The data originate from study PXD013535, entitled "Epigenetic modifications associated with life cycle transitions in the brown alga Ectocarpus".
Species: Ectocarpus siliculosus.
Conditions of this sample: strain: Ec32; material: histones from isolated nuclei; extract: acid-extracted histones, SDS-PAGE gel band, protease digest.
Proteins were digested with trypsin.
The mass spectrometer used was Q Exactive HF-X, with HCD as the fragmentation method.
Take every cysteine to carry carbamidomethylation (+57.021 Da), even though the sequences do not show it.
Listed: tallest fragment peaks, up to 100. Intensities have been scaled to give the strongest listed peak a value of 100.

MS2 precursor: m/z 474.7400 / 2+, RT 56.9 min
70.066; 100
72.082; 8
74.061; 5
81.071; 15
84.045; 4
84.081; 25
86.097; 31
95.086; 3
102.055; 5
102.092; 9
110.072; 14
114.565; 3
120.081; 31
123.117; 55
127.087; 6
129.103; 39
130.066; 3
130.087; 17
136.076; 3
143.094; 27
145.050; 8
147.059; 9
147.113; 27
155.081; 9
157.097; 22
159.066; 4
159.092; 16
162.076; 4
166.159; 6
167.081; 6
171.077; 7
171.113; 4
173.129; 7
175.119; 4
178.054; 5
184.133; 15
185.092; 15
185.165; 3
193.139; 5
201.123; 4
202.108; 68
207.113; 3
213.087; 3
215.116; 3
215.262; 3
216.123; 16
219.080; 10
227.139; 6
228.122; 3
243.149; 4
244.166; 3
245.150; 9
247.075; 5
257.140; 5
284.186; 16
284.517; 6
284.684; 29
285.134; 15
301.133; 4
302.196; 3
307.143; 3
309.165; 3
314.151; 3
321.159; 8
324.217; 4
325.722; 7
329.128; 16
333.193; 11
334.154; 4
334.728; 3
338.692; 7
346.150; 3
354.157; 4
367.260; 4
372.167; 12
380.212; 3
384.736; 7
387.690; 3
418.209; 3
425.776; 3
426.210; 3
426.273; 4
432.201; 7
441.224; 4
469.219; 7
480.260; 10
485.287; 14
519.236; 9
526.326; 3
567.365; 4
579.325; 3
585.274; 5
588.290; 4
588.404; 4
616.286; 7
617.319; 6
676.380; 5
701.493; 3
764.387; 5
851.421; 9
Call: PSFHFWK
Estimated probability: 0.99
Modifications: none | Precursor error: +0.1 ppm | Intensity explained: 41% | Bond coverage: 6 of 6 | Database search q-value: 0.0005 | Protein match: Flagellar outer arm dynein 14 kDa light chain LC5 (Esi_0164_0065, D7FM89) | Residues: 93-99 | Order taken from the database: none
Fragment annotation: 70.066 (P immonium); 84.081 (K-NH3 immonium); 110.072 (H immonium); 120.081 (F immonium); 129.103 (y1-H2O); 130.087 (y1-NH3); 147.113 (y1); 157.097 (a2); 159.092 (W immonium); 167.081 (b2-H2O); 185.092 (b2); 309.165 (y4²⁺); 314.151 (b3-H2O); 333.193 (y2); 354.157 (internal-SFH-H2O); 372.167 (internal-SFH); 426.210 (y6²⁺); 432.201 (internal-FHF); 441.224 (a4); 469.219 (b4); 480.260 (y3); 519.236 (internal-SFHF); 588.290 (a5); 616.286 (b5); 617.319 (y4); 764.387 (y5); 851.421 (y6)